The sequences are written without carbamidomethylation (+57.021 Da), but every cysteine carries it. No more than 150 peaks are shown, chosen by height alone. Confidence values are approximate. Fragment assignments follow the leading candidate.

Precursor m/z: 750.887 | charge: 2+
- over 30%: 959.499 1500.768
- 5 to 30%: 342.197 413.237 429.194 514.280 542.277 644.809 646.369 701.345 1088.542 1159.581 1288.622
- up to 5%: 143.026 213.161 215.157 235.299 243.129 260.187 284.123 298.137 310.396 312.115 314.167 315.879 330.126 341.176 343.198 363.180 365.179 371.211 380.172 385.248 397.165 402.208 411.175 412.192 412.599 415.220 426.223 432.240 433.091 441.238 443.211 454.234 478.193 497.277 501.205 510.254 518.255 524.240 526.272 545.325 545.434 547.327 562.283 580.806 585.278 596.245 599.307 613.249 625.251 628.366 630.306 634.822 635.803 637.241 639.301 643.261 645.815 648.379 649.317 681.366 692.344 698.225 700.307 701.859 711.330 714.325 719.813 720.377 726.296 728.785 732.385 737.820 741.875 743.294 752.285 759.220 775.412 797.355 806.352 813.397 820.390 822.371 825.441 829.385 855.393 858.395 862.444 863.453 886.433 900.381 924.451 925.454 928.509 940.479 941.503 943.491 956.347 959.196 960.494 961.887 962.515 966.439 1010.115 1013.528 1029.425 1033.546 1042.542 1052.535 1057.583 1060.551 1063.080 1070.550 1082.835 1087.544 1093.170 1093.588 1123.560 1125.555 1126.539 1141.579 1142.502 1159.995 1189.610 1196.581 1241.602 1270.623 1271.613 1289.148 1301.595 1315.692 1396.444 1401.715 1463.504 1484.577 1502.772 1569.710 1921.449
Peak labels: [(213.161, "b2"), (298.137, "AEP internal"), (312.115, "EAE-18 internal"), (314.167, "IEA internal"), (330.126, "EAE internal"), (342.197, "b3"), (343.198, "b3 M+1"), (413.237, "b4"), (415.220, "y4-17"), (432.240, "y4"), (443.211, "IEAE internal"), (514.280, "a5"), (542.277, "b5"), (545.325, "y5"), (628.366, "y6-18"), (635.803, "y12-18(2+)"), (644.809, "y12(2+)"), (646.369, "y6"), (692.344, "y13-18(2+)"), (701.345, "y13(2+)"), (741.875, "p-18(2+)"), (775.412, "y7"), (855.393, "b8"), (862.444, "y8"), (863.453, "y8 M+1"), (941.503, "y9-18"), (959.499, "y9"), (960.494, "y9 M+1"), (1070.550, "y10-18"), (1088.542, "y10"), (1126.539, "b11"), (1141.579, "y11-18"), (1159.581, "y11"), (1241.602, "b12"), (1270.623, "y12-18"), (1288.622, "y12"), (1401.715, "y13"), (1500.768, "p")]
Peptide: VIEAEPSETIGDLK - confident
Explained intensity: 78%
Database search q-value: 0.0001
Protein: UV excision repair protein RAD23 (PDIGIT_LOCUS3976, A0A9W4U8V3)
Position in protein: 14-27
Organism: Periconia digitata
Neutral mass: 1499.759 Da
Specificity: one end was not made by the enzyme
Residues the ladder does not order: L13-K14

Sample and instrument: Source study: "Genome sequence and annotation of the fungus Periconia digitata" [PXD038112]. The analysed material came from Periconia digitata. Conditions of this sample: strain: Y3 (CNCM I-4278); material: mycelium. The peptides result from digestion with trypsin. The instrument in this experiment was timsTOF Pro.